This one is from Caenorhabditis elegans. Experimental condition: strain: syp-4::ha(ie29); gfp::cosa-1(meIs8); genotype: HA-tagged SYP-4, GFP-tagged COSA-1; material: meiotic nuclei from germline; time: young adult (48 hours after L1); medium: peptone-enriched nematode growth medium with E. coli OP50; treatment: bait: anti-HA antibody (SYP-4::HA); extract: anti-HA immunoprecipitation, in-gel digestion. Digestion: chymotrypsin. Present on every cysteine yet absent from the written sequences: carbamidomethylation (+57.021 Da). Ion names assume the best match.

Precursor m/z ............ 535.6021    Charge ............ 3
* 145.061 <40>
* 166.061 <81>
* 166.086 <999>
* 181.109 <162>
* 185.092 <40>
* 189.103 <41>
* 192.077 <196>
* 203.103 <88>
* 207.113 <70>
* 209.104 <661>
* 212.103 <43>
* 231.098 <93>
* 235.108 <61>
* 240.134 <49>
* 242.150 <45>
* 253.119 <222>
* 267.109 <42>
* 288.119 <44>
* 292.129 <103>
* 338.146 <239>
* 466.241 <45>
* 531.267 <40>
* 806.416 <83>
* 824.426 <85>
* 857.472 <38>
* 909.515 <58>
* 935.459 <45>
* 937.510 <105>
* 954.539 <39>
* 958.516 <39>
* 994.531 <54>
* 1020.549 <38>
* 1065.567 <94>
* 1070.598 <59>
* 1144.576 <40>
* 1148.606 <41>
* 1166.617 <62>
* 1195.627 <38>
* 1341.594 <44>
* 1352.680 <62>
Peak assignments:
- int(GS), 145.061
- y1, 166.086
- a2, 181.109
- int(TE-CO), 203.103
- b2, 209.104
- int(TE), 231.098
- y2-H2O, 235.108
- int(IQ), 242.150
- y2, 253.119
- int(HE), 267.109
- int(TEG), 288.119
- y3-H2O, 292.129
- b3, 338.146
- b4, 466.241
- b7-H2O, 806.416
- b7, 824.426
- a8, 909.515
- b8, 937.510
- b9, 1065.567
- b10-H2O, 1148.606
- b10, 1166.617
- b12, 1352.680
Assignment: AHEKTKEIQTEGSF
Estimated confidence: almost certain, 99%
Mods: none; Chemical formula: C69H109N19O25; Matched intensity: 78%; Cleavages seen: 9 of 13; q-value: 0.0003; From protein: Cell division cycle protein 73 (cdc-73, Q9N5U5); Position in protein: 282-295